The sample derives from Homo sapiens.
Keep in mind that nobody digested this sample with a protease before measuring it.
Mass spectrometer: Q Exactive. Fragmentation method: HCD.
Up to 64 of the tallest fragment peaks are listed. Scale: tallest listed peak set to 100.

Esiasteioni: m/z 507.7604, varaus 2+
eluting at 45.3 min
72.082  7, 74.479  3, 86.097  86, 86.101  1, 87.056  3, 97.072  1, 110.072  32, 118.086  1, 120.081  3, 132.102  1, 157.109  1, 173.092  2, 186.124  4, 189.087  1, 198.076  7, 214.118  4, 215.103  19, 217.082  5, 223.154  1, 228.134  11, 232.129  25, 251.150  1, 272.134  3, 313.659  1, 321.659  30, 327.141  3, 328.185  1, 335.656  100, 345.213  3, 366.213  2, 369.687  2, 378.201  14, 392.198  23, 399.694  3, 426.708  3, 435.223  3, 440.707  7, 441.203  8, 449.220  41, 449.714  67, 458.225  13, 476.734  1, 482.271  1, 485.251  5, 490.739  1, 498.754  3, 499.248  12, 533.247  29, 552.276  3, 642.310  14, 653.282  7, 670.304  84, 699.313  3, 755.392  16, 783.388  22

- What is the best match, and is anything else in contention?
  {"RDFNHINV": "99%"}

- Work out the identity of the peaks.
  * 118.086 = y1
* 232.129 = y2
* 345.213 = y3
* 482.271 = y4
* 272.134 = b2
* 533.247 = b4
* 670.304 = b5
* 335.656 = b5^2
* 783.388 = b6
* 392.198 = b6^2
* 449.220 = b7^2
* 214.118 = y2-18
* 215.103 = y2-17
* 328.185 = y3-17
* 653.282 = b5-17
* 327.141 = b5-17^2
* 440.707 = b7-17^2
* 642.310 = a5
* 755.392 = a6
* 498.754 = prec-18^2
* 499.248 = prec-17^2
* 223.154 = internal HI-28
* 228.134 = internal IN
* 251.150 = internal HI
* 72.082 = imm. V
* 86.097 = imm. L/I
* 87.056 = imm. N
* 110.072 = imm. H
* 120.081 = imm. F

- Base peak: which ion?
  What appears at m/z 335.656 is b5^2, namely the first 5 residues (RDFNH), charge 2+.

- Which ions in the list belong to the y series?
  y1, y2, y3 and y4.

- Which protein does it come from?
  Large ribosomal subunit protein uL6 (RPL9, P32969), residues 36 to 43.